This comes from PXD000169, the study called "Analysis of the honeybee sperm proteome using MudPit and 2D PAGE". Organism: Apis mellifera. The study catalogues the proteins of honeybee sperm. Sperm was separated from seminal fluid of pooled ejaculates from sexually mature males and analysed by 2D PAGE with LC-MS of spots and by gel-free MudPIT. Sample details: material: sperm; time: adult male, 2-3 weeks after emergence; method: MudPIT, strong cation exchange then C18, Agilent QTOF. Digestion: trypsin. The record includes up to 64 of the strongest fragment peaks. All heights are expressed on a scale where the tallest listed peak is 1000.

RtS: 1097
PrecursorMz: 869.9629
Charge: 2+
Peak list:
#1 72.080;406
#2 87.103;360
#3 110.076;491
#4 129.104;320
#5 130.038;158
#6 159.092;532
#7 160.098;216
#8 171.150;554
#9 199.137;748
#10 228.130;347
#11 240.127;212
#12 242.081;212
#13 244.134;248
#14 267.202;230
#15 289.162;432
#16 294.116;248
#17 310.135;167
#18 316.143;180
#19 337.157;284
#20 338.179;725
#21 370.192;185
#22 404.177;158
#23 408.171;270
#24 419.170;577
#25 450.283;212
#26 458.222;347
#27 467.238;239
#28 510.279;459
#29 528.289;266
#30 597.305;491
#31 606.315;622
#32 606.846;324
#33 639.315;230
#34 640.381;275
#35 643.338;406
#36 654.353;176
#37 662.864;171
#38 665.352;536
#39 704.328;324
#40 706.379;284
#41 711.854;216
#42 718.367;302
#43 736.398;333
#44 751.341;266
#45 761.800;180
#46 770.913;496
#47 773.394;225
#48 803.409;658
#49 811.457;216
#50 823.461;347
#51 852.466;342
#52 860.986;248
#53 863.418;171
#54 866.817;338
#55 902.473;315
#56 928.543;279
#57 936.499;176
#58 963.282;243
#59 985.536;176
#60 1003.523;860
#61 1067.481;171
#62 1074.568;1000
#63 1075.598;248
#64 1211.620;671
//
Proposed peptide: VVESLHATVGSAIWNR - firm
Theoretical neutral mass: 1737.9162 Da; Error: -2.9 ppm; Explained intensity: 55%; Backbone bonds with an ion: 9 of 15; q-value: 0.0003; Taxon: Apis mellifera; Observed mass: 1737.911 Da; Stretches of unproven order: G10-W14, N15-R16
Assignments: y2 289.162, y7 803.409, y8 902.473, y9 1003.523, y10 1074.568, y11 1211.620, y11²⁺ 606.315, y12²⁺ 662.864, y13²⁺ 706.379, y14²⁺ 770.913, b2 199.137, b5 528.289, b6 665.352, b7 736.398, b9 936.499, y3-NH3 458.222, y9-H2O 985.536, y11-H2O²⁺ 597.305, y12-NH3²⁺ 654.353, b5-H2O 510.279, b7-H2O 718.367, a2 171.150, precursor-H2O²⁺ 860.986, internal-VES 316.143, internal-SLH 338.179, imm(V) 72.080, imm(W) 159.092